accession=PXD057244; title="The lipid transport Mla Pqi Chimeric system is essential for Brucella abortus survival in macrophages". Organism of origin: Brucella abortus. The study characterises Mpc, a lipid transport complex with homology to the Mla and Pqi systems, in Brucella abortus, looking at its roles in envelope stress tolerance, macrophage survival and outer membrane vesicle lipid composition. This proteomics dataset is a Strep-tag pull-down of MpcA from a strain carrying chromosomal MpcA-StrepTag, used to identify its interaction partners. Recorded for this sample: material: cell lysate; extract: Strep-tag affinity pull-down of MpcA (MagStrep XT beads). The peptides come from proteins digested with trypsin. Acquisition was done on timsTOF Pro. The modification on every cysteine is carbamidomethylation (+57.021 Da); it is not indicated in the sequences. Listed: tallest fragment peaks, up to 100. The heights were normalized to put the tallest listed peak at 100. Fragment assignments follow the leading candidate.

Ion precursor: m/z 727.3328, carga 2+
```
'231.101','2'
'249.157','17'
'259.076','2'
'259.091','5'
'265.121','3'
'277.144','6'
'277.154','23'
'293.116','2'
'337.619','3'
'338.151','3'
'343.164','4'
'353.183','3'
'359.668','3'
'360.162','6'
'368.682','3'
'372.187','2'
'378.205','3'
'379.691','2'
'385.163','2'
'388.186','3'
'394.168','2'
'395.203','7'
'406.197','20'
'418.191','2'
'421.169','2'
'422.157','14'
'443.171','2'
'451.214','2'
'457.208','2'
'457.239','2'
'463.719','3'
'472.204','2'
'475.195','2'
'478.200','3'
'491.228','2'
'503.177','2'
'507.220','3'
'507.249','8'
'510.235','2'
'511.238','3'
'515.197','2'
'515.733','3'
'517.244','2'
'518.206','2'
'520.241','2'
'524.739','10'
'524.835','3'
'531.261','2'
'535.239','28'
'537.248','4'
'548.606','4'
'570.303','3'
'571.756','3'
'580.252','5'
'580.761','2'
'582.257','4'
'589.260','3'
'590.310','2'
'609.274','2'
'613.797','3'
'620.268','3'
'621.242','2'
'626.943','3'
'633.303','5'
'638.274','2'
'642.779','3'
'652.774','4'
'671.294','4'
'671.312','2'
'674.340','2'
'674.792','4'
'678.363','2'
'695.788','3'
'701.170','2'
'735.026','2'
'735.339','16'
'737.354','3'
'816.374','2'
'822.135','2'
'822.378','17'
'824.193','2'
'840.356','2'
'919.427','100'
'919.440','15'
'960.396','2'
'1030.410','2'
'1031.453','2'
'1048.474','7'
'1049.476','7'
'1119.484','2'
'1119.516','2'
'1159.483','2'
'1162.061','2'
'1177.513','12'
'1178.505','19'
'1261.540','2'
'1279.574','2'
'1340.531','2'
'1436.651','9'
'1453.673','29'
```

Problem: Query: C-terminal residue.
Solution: Arginine, i.e. R.

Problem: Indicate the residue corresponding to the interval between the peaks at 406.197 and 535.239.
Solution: The gap equals 129.042 and corresponds to glutamate (E), which has a residue mass of 129.043.

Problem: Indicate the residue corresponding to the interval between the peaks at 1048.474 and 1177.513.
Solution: Subtraction gives 129.039, which matches the residue mass of glutamate (E) (129.043).

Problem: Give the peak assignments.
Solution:
395.203: y3
510.235: y4
735.339: y6
822.378: y7
919.427: y8
1048.474: y9
524.739: y9^2
1177.513: y10
589.260: y10^2
277.154: b2
406.197: b3
535.239: b4
816.374: b7
359.668: y6-NH3^2
451.214: y8-H2O^2
1031.453: y9-NH3
515.733: y9-H2O^2
580.252: y10-H2O^2
388.186: b3-H2O
1261.540: b11-H2O
249.157: a2
378.205: a3
507.249: a4
259.091: int. EE
422.157: int. YEE
1049.476: y9 isotope

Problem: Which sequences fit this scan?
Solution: IYEEPSPQDGYR, secure, 99%

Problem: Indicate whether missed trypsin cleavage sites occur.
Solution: No missed sites.